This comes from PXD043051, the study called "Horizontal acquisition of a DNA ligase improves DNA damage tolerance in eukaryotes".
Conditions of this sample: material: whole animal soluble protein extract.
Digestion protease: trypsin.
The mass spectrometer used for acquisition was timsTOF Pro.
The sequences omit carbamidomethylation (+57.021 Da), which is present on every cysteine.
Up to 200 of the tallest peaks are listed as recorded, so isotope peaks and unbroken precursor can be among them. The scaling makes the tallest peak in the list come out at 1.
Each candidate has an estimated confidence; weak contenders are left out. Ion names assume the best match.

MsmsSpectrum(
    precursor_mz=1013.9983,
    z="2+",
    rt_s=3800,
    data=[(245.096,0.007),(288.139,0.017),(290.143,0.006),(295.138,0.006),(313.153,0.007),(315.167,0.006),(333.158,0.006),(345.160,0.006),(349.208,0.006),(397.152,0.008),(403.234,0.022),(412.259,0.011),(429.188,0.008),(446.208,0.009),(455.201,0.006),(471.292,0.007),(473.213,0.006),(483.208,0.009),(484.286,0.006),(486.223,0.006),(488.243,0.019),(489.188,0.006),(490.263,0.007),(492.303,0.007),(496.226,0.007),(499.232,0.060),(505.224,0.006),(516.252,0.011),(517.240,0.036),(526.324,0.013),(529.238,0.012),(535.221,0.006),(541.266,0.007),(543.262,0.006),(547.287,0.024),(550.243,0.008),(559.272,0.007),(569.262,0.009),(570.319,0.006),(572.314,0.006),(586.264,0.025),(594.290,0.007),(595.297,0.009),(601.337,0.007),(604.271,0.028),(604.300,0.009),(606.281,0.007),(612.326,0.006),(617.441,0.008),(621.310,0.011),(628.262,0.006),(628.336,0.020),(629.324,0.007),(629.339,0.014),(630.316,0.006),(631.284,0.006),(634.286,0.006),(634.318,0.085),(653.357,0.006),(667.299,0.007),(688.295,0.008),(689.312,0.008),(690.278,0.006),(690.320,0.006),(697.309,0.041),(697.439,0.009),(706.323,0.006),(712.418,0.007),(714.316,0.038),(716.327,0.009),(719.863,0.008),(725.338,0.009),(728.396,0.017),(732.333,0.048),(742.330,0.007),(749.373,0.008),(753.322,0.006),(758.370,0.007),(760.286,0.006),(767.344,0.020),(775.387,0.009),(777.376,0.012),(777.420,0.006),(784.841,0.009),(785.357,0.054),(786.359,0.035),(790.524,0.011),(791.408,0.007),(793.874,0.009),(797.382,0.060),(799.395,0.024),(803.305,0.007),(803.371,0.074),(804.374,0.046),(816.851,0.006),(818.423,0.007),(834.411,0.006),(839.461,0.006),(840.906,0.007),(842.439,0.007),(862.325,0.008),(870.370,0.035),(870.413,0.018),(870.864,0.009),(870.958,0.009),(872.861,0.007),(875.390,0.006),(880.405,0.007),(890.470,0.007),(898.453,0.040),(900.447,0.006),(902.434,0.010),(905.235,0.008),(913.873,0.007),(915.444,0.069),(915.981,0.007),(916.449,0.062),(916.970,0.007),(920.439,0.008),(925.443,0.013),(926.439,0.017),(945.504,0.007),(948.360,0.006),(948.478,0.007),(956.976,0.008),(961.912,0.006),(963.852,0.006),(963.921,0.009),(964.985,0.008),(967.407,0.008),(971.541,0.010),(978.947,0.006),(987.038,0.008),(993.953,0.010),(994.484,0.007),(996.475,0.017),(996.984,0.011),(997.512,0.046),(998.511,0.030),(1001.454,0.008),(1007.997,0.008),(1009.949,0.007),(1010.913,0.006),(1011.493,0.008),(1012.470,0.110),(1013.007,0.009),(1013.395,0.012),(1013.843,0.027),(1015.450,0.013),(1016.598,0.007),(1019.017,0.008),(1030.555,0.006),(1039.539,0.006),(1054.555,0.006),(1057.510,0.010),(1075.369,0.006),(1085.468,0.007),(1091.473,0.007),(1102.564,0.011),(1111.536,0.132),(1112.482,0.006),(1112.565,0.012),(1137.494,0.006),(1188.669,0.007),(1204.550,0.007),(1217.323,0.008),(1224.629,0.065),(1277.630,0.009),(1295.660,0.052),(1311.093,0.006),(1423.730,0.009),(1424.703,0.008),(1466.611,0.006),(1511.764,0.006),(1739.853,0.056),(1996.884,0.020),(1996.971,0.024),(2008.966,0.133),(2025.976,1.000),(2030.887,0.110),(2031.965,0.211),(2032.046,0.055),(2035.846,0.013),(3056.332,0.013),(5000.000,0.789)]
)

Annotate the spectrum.
b_2 288.139
y_2 290.143
internal VSQ 315.167
b_3 345.160
y_3 403.234
internal QAIV 412.259
b_4 446.208
y_4 490.263
b_5-H2O 499.232
b_5 517.240
y_5 547.287
b_6-H2O 586.264
b_6 604.271
y_11-NH3^2 604.300
y_6 634.318
b_7-H2O 714.316
b_7 732.333
b_8-H2O 785.357
b_8-H2O iso1 786.359
y_15^2 791.408
y_7 797.382
b_8 803.371
b_8 iso1 804.374
b_9-H2O 898.453
y_8 925.443
b_10-H2O 997.512
b_10-H2O iso1 998.511
b_11 1102.564
y_10 1111.536
y_11 1224.629
y_12-H2O 1277.630
y_12 1295.660
y_13 1423.730
y_17 1739.853

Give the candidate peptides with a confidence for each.
TWGTASQAIVSQYSGSLDR - 0.99

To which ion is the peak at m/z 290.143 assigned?
Peak m/z 290.143 -> y_2: the last 2 residues (DR), charge 1+.

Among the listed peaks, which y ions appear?
y2, y3, y4, y5, y6, y7, y8, y10, y11, y12, y13, y15 and y17.

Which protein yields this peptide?
Uncharacterized protein (EDS130_LOCUS31419, A0A815EKZ8, Adineta ricciae), residues 447 to 465 (shared; other genes: 3).

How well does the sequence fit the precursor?
Theory gives m/z 1013.9951; the error is then +3.2 ppm.